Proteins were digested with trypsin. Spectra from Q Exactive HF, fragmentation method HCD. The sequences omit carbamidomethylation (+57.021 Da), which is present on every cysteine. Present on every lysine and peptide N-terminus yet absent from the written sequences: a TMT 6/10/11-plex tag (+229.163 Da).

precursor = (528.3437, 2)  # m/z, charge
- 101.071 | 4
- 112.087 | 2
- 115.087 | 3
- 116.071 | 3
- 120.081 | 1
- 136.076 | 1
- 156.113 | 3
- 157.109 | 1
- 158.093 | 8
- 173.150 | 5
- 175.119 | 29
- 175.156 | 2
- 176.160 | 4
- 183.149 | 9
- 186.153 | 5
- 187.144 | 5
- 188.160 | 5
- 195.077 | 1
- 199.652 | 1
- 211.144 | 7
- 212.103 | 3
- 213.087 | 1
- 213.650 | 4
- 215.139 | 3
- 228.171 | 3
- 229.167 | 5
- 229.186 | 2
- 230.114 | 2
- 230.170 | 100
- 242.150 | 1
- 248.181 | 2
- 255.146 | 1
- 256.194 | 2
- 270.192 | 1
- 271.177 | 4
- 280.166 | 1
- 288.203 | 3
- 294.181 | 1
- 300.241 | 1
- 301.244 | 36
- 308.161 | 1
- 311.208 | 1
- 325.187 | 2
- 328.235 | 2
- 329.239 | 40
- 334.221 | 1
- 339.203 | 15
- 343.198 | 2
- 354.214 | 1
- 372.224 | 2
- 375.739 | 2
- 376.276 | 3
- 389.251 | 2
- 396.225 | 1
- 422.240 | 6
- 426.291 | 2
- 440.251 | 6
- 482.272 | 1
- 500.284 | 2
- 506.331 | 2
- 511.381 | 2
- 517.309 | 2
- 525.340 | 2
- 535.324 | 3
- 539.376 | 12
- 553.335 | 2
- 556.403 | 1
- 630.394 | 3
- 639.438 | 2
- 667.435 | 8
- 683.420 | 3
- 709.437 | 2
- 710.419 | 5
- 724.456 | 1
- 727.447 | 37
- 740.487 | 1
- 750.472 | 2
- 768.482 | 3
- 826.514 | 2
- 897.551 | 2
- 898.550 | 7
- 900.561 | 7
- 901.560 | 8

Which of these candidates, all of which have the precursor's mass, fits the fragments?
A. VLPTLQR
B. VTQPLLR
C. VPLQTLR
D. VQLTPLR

Choose C, VPLQTLR. How many b and y ions does each candidate match? 5 for A, 5 for B, 11 for C and 5 for D.

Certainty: 0.99
Peaks accounted for: 230.170 [intact tag], 329.239 [b(1)], 727.447 [y(6)], 301.244 [a(1)], 175.119 [y(1)], 339.203 [internal PLQ], 539.376 [b(3)], 183.149 [internal PL-CO], 158.093 [y(1)-NH3], 667.435 [b(4)], 211.144 [internal PL], 440.251 [internal PLQT], 187.144 [internal TL-CO], 710.419 [y(6)-NH3], 271.177 [y(2)-NH3], 101.071 [imm(Q)], 288.203 [y(2)], 768.482 [b(5)], 212.103 [internal QT-H2O], 215.139 [internal TL], 630.394 [y(5)], 511.381 [a(3)], 325.187 [internal LQT-H2O], 750.472 [b(5)-H2O], 517.309 [y(4)], 709.437 [y(6)-H2O], 112.087 [imm(R-NH3)], 553.335 [internal PLQTL], 372.224 [y(3)-NH3], 230.114 [internal QT], 389.251 [y(3)], 500.284 [y(4)-NH3], 639.438 [a(4)], 426.291 [b(2)], 343.198 [internal LQT], 270.192 [y(2)-H2O], 157.109 [y(1)-H2O], 740.487 [a(5)], 242.150 [internal LQ]